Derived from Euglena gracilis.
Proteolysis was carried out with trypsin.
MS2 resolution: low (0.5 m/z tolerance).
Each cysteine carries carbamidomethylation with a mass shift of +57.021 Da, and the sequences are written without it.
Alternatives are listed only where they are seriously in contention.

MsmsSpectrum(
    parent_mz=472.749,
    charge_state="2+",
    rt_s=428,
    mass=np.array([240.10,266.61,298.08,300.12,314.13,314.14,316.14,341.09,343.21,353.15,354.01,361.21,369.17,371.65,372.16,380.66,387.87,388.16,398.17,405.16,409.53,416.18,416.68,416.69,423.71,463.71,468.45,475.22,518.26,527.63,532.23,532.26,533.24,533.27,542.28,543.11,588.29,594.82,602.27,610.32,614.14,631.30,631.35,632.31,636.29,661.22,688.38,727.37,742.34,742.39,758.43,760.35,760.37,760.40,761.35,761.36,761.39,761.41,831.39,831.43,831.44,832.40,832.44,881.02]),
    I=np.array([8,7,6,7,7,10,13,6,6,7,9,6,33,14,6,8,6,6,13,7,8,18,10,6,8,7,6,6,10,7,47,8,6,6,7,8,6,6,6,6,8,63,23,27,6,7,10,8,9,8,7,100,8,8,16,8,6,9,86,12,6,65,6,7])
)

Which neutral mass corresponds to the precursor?
Evaluating 2 × (m/z − 1.00728) gives 943.483 Da.

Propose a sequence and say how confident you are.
{"IAEVYHGR": "99%"}

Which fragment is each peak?
- 369.17: y(3)
- 532.23: y(4)
- 266.61: y(4)++
- 631.30: y(5)
- 316.14: y(5)++
- 760.35: y(6)
- 380.66: y(6)++
- 831.39: y(7)
- 416.18: y(7)++
- 314.14: b(3)
- 371.65: y(6)-H2O++
- 742.34: y(6)-H2O or a(7)

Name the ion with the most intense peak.
m/z 760.35 represents y(6), namely the last 6 residues (EVYHGR), charge 1+.

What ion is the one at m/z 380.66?
The ion y(6)++ gives the peak at m/z 380.66; it corresponds to the last 6 residues (EVYHGR), charge 2+.

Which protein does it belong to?
Light-harvesting complex I LH38 proteins (P08976), residues 42 to 49; it is shared, with other genes numbering 3.